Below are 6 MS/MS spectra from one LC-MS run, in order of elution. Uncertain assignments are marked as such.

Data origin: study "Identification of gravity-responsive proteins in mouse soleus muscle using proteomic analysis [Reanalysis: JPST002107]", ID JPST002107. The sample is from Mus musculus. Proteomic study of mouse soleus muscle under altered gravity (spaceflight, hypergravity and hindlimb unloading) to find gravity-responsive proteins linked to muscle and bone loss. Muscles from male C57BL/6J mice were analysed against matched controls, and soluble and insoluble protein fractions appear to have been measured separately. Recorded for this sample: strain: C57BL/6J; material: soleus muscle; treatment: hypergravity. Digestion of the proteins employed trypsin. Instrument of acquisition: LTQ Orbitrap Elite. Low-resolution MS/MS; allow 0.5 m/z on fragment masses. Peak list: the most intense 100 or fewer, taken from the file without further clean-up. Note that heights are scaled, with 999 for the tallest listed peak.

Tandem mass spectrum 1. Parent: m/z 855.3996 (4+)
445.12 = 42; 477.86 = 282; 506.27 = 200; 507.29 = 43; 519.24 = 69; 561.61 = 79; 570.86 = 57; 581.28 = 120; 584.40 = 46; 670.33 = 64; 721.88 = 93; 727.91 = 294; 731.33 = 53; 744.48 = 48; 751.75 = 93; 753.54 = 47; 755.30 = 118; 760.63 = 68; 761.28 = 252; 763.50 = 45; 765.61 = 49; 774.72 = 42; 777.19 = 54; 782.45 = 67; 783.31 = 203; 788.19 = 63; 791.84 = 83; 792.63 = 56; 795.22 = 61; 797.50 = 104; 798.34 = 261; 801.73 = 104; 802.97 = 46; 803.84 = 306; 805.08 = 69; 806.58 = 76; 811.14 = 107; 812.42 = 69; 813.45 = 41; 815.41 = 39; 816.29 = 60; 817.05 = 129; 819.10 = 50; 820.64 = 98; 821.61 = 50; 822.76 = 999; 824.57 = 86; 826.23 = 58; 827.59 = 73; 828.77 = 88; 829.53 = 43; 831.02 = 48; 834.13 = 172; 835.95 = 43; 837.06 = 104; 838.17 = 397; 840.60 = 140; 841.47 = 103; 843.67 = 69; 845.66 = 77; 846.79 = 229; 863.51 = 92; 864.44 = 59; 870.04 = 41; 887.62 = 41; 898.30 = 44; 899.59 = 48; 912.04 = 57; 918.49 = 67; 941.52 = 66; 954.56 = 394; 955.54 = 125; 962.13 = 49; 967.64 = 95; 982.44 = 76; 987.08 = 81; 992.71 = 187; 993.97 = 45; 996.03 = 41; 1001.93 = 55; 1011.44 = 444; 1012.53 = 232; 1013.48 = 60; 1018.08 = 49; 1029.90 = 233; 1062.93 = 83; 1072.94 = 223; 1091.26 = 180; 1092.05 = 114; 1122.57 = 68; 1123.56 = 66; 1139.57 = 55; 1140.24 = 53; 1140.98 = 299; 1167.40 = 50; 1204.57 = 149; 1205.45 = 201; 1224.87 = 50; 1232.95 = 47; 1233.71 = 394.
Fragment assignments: none
Possible identities: no confident match
Observed mass: 3417.569 Da

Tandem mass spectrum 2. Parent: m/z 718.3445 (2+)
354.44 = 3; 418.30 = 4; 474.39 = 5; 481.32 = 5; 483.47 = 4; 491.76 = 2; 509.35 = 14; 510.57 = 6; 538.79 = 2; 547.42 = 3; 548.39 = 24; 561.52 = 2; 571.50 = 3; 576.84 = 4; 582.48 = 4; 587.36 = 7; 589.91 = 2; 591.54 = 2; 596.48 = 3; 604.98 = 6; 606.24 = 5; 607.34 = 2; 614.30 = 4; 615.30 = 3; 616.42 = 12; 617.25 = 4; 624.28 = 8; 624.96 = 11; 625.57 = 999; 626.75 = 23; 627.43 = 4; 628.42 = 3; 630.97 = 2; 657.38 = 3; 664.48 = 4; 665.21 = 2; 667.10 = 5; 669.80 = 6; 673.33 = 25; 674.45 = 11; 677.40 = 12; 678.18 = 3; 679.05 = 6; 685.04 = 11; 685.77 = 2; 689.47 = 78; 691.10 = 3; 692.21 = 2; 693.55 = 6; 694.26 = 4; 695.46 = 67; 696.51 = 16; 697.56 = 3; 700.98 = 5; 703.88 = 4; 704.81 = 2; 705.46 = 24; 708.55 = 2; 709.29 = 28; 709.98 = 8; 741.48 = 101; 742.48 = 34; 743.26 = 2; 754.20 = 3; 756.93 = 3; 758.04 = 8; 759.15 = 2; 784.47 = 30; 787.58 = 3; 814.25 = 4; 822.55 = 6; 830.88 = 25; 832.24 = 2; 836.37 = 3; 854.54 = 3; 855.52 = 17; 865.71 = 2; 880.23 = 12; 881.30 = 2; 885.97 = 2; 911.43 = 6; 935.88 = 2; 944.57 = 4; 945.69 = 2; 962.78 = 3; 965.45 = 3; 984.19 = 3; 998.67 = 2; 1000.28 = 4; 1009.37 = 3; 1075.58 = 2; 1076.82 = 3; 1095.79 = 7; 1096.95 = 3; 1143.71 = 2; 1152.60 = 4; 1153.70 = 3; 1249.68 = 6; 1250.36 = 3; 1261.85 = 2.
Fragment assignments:
625.57: y13++
741.48: y7
695.46: b8
742.48: y7 isotope
709.29: precursor-H2O++
548.39: y11++
696.51: b8 isotope
Possible identities: {"GEPGPSGLP(+15.99)GPP(+15.99)GER": "unlikely"}
Observed mass: 1434.674 Da

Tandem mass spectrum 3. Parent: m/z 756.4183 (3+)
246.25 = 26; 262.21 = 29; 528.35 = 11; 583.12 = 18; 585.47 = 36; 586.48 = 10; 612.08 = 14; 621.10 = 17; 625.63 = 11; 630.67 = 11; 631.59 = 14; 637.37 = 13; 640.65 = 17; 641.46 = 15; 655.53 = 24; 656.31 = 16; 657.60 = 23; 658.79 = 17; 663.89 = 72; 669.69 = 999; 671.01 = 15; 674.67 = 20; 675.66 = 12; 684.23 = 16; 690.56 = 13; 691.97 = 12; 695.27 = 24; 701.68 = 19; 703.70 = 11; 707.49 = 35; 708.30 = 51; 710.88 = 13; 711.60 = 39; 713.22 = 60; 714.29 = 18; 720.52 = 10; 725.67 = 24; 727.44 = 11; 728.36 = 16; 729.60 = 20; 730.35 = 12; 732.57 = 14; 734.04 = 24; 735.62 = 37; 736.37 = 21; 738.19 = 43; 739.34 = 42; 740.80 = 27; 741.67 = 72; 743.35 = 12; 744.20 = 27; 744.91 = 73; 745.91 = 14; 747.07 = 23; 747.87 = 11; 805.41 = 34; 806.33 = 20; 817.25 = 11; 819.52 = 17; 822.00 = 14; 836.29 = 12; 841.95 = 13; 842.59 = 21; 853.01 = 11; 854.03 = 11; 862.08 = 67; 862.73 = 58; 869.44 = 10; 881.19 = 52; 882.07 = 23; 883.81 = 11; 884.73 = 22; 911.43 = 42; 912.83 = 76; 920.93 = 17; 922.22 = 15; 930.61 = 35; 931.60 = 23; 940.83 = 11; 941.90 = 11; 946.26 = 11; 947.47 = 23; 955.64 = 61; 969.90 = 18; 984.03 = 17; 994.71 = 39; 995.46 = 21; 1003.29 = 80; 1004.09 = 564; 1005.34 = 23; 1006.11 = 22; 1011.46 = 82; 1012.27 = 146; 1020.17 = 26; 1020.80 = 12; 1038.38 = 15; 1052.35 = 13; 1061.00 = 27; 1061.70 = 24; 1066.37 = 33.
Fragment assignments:
669.69: y18+++
1011.46: b18++
862.08: y15++
585.47: y5
805.41: y14++
262.21: b2
246.25: y2
655.53: y12++
586.48: y5 isotope
Possible identities: {"FNPSVLKD(+57.02)SALSTHKPIEVK": "possible", "FNPSVLK(+57.02)DSALSTHKPIEVK": "unlikely", "FNPSVLKDSALSTH(+57.02)KPIEVK": "unlikely"}
Observed mass: 2266.233 Da

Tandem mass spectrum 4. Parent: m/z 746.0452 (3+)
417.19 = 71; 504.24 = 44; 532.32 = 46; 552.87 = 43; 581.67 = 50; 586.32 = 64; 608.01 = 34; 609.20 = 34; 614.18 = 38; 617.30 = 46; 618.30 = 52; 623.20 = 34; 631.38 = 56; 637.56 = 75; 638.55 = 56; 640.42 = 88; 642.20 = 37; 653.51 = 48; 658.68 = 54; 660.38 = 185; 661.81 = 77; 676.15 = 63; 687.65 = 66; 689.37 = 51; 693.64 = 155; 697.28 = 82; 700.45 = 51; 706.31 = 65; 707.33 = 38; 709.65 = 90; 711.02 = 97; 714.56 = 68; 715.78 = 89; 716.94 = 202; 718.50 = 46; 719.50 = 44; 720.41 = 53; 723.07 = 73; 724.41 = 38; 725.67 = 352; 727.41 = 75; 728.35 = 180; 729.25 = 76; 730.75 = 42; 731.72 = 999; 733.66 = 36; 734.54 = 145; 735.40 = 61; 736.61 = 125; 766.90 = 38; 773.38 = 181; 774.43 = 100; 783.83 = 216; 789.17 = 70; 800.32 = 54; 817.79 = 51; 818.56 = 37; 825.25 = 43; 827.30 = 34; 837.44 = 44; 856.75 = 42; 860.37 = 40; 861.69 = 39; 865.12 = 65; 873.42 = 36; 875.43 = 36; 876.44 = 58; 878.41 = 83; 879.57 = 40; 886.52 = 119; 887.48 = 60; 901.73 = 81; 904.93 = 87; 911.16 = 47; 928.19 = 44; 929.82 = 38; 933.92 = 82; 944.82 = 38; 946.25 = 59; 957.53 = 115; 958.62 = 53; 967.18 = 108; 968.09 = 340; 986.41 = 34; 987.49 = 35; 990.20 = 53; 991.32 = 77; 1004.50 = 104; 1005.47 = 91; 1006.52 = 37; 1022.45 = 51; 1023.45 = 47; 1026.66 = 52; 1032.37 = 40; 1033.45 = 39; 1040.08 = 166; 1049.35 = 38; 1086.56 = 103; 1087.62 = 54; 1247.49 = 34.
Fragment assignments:
660.38: y5
773.38: y6
693.64: y18+++
886.52: y7
957.53: y8
967.18: b17++
1086.56: y9
774.43: y6 isotope
640.42: b11++
878.41: b7
933.92: y16++
417.19: y3
887.48: y7 isotope
1087.62: y9 isotope
958.62: y8 isotope
1022.45: b9
532.32: y4
879.57: b7 isotope
860.37: b7-H2O
Possible identities: {"(+57.02)-TPDHEIQGSKEALIQDLER": "possible", "TPD(+57.02)HEIQGSKEALIQDLER": "unlikely", "TPDH(+57.02)EIQGSKEALIQDLER": "unlikely"}
Observed mass: 2235.114 Da

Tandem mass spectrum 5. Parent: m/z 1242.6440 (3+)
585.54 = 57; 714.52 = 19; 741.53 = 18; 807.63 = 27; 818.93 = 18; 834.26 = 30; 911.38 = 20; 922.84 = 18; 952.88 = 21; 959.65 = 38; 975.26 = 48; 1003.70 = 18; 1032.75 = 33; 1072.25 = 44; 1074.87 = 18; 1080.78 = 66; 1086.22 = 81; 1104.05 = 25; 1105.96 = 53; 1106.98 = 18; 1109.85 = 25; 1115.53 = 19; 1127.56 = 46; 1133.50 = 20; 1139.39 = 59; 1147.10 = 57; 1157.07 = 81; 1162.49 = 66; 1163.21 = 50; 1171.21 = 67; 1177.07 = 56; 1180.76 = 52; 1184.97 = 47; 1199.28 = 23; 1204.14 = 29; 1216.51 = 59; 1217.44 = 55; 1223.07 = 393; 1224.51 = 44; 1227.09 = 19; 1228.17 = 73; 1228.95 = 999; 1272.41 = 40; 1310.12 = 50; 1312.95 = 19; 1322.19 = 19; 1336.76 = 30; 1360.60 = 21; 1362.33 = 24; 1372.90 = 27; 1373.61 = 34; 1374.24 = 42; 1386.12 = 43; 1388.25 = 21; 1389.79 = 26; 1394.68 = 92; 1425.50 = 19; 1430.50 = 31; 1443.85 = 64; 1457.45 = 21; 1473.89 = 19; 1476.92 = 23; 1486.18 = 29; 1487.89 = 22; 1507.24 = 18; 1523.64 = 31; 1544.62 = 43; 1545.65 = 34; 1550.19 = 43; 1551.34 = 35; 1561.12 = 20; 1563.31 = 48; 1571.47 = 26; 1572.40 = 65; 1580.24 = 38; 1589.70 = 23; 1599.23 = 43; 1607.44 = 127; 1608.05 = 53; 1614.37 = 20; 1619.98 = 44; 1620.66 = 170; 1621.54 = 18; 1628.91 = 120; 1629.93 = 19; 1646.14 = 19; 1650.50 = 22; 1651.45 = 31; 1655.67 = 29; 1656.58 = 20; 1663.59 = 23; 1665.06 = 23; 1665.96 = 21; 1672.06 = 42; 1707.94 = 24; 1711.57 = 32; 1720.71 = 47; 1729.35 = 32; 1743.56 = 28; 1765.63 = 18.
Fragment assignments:
1223.07: y11
1394.68: y24++
1086.22: y29+++
585.54: y5
1105.96: y20++
1310.12: y12
1544.62: y27++
1580.24: y28++
1729.35: y31++
Possible identities: {"VVANSPANADYQ(+0.98)ERFNPSVLKDSALSTHKPIEVK": "unlikely", "VVANSPANADYQERFN(+0.98)PSVLKDSALSTHKPIEVK": "unlikely"}
Observed mass: 3724.910 Da

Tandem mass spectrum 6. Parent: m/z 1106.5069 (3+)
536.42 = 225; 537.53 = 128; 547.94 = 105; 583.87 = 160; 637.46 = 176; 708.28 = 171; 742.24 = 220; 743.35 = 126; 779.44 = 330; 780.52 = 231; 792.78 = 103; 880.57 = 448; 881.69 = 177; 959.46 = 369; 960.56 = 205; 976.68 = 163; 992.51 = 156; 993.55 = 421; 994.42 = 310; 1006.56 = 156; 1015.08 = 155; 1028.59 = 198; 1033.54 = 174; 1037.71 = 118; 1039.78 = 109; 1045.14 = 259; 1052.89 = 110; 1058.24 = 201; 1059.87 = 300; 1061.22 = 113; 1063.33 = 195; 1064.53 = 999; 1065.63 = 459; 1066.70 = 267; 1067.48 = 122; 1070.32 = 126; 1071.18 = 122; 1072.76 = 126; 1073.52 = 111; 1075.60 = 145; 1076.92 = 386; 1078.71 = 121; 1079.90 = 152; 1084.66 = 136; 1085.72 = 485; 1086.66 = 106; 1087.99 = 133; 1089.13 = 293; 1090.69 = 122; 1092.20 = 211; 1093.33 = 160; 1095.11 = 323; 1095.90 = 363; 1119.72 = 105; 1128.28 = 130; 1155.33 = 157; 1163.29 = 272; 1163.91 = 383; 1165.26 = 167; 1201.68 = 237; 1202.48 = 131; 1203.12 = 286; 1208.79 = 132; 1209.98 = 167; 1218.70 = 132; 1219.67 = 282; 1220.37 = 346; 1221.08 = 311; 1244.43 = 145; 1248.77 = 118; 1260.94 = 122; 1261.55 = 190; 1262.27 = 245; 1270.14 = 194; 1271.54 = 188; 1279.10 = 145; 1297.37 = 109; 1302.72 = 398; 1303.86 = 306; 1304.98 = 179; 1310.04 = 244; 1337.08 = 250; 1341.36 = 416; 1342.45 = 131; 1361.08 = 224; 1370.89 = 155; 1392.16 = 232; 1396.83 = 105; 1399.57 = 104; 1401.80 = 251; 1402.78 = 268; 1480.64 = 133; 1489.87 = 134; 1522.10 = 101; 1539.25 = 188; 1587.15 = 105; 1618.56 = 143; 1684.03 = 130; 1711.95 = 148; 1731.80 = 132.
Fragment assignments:
1064.53: y10
1065.63: y10 isotope
880.57: y8
993.55: y9
1341.36: b26++
1302.72: y12
779.44: y7
1095.11: y21++
994.42: y9 isotope
1303.86: y12 isotope
1219.67: b23++
1163.29: b22++
1402.78: y13 isotope
1401.80: y13
1201.68: y11
536.42: y4
1270.14: b24++
881.69: y8 isotope
637.46: y5
1244.43: b11
1618.56: b15
1731.80: b16
1208.79: y24++
1037.71: y20++
Possible identities: {"M(+15.99)ETYC(+57.02)NSGST(-18.01)DTSSVINAVTHALTAATPYTR": "unlikely", "M(+15.99)ETYC(+57.02)NSGS(-18.01)TDTSSVINAVTHALTAATPYTR": "unlikely", "M(+15.99)ETYC(+57.02)NSGSTD(-18.01)TSSVINAVTHALTAATPYTR": "unlikely", "M(+15.99)E(-18.01)TYC(+57.02)NSGSTDTSSVINAVTHALTAATPYTR": "unlikely"}
Observed mass: 3316.499 Da